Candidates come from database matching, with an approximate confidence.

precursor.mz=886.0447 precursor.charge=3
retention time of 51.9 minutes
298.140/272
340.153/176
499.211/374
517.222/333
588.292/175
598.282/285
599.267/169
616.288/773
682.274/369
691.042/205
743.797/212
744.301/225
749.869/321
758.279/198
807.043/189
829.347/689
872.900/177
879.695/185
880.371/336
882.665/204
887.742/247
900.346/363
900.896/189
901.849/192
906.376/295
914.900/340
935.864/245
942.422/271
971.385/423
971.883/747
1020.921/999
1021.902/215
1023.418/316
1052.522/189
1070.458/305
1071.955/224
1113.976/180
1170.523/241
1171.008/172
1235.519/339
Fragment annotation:
y5: 682.274
y6: 829.347
y7: 942.422
y9: 1170.523
y14++: 900.346
y15++: 935.864
y16++: 971.385
y17++: 1020.921
y18++: 1070.458
y19++: 1113.976
y20++: 1171.008
y21++: 1235.519
b5: 517.222
b6: 616.288
b14++: 743.797
b3-H2O: 298.140
b5-H2O: 499.211
b6-H2O: 598.282
b6-NH3: 599.267
precursor-NH3+++: 880.371
b14++ iso1: 744.301
y16++ iso1: 971.883
Leading candidate: VSENSVVAAGHDC(cam)C(cam)PMLFNYDDR [0.99]
Molecular formula: C110H166N32O39S3
Monoisotopic mass: 2655.1152 Da
Precursor error: -1.1 ppm
Explained intensity: 67%
Bond coverage: 12 of 22
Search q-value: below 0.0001
Source protein: Actin-related protein 2/3 complex subunit 1A (ARPC1A, Q92747)
Protein positions: 255-277
Observed mass: 2655.112 Da
Order taken from the database: V1-S2, G10-C14, P15-M16, N19-R23

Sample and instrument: Sampled organism(s): Homo sapiens. Recorded for this sample: material: esophagogastric junction tissue. Protease for the digest: trypsin. Mass spectrometer used: autoflex.